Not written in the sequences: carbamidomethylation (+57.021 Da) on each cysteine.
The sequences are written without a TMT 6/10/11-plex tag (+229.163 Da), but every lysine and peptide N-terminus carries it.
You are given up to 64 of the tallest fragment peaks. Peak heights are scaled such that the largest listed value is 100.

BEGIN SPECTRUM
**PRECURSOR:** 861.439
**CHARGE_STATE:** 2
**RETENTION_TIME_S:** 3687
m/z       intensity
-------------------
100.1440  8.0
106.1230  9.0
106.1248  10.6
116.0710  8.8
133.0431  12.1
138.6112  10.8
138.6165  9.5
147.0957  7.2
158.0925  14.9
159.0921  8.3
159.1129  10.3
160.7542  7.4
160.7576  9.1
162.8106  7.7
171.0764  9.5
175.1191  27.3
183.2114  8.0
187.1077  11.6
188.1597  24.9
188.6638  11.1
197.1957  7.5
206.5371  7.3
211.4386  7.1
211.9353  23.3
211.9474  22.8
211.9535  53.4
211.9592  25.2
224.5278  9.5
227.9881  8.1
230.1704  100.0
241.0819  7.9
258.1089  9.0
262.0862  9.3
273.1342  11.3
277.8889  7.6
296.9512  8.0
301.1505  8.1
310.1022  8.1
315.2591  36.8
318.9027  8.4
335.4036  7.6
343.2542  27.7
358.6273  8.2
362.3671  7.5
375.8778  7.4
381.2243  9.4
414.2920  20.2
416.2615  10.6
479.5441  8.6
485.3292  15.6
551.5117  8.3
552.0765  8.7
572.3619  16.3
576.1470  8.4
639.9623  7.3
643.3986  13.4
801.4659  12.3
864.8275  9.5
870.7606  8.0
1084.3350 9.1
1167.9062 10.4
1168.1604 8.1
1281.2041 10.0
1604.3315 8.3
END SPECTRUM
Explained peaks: 175.12 = y1 | 416.26 = y3 | 343.25 = b1 | 414.29 = b2 | 485.33 = b3 | 572.36 = b4 | 643.40 = b5 | 801.47 = b7 | 158.09 = y1-17 | 315.26 = a1 | 301.15 = internal-AASA | 133.04 = Imm-C(cam) | 230.17 = tag ion
ID: LAASAGTSCEEQIR, probability 99%
Elemental formula: C67[13C]4H121N20[15N]O26S
Theoretical neutral mass: 1720.8617 Da
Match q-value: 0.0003
Protein: EG:EG0003.2 protein (Fbgn0014870;psi protein) (Psi, O96828)
Location: 127-140
Precursor neutral mass: 1720.863 Da
Residues the ladder does not order: G6-T7, S8-E11, Q12-I13

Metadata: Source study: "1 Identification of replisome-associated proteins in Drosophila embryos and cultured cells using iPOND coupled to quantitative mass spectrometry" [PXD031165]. Taxonomy: Drosophila melanogaster. The sample: material: whole embryos; time: 3-5 h after egg laying (post-MZT); extract: iPOND streptavidin pull-down of EdU-labelled nascent chromatin; multiplexed conditions: EdU pulse and thymidine chase replicates. Protease: trypsin. Tandem mass spectra were obtained by HCD.